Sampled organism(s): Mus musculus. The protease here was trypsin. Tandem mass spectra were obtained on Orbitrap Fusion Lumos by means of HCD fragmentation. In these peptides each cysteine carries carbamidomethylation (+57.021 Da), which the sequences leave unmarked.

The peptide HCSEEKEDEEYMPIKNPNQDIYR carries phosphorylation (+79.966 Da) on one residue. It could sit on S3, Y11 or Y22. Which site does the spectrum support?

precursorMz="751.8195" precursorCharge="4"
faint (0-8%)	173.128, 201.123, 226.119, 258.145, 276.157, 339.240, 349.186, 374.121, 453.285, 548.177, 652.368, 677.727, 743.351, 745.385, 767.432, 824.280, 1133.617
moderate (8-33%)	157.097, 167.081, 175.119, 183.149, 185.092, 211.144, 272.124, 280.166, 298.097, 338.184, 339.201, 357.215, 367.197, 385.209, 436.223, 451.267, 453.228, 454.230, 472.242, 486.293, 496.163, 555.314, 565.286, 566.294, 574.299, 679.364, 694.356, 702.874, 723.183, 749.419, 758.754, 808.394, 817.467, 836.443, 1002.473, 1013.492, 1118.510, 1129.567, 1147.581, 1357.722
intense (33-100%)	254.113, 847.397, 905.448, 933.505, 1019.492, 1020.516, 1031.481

Evidence: b8++ at 548.177, b5 at 723.183 and y20+++ at 847.397. Fits S3. Does not fit Y11. y20+++ at 847.397, y7 at 905.448 and y8 at 1019.492: consistent with S3, not with Y22. The site turns out to be S3: HCS(ph)EEKEDEEYMPIKNPNQDIYR.

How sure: high
Fragment ions: 175.119 y1 | 338.184 y2 | 451.267 y3 | 566.294 y4 | 694.356 y5 | 808.394 y6 | 905.448 y7 | 453.228 y7++ | 1019.492 y8 | 1147.581 y9 | 574.299 y9++ | 1357.722 y11 | 679.364 y11++ | 847.397 y20+++ | 298.097 b2 | 723.183 b5 | 548.177 b8++ | 758.754 b11++ | 824.280 b12++ | 1002.473 y8-NH3 | 1129.567 y9-H2O | 565.286 y9-H2O++ | 496.163 b4-H3PO4 | 183.149 int. PI-CO | 211.144 int. PI | 258.145 int. EK | 339.240 int. PIK | 374.121 int. EDE | 453.285 int. PIKN